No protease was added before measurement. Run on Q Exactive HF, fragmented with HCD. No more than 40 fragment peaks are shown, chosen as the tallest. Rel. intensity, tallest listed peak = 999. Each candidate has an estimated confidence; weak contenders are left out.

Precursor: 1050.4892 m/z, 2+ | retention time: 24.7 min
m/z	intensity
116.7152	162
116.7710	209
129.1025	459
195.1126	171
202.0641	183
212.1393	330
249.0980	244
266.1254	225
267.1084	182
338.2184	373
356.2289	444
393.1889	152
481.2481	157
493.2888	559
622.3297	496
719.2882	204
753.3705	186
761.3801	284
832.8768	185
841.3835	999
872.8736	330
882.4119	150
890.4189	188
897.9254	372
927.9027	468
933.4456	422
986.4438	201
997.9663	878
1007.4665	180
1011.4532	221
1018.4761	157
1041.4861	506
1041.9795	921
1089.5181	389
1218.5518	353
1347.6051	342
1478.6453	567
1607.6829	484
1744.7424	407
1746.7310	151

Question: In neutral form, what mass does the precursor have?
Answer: 2098.964 Da; that is (m/z − 1.00728) times 2.

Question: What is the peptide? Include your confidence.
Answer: KVQHEMEEAQERADIAES
Certainty: firm
Other candidates: none found

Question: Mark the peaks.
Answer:
- HE-18 internal, 249.10
- QH internal, 266.13
- HE internal, 267.11
- b3-18, 338.22
- b3, 356.23
- b4, 493.29
- b5, 622.33
- b6, 753.37
- y7, 761.38
- b14-17^2, 832.88
- b14^2, 841.38
- y15^2, 872.87
- b7, 882.41
- y8, 890.42
- b15^2, 897.93
- y16-18^2, 927.90
- b16^2, 933.45
- y17^2, 986.44
- b17^2, 997.97
- b8, 1011.45
- y9, 1018.48
- p-18^2, 1041.49
- p-17^2, 1041.98
- y10, 1089.52
- y11, 1218.55
- y12, 1347.61
- y13, 1478.65
- y14, 1607.68
- y15, 1744.74

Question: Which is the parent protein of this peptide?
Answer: Fast skeletal muscle myosin heavy chain isoform 2 (G0YU49), residues 1901 to 1918 (other genes whose proteins hold it: 3).

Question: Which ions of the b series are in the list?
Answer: b3, b4, b5, b6, b7, b8, b14, b15, b16 and b17.

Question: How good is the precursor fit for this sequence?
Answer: We calculate m/z 1050.4867, so the error is +2.3 ppm.

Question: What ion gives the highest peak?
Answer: For m/z 841.3835, the assignment is b14^2: the first 14 residues (KVQHEMEEAQERAD), charge 2+.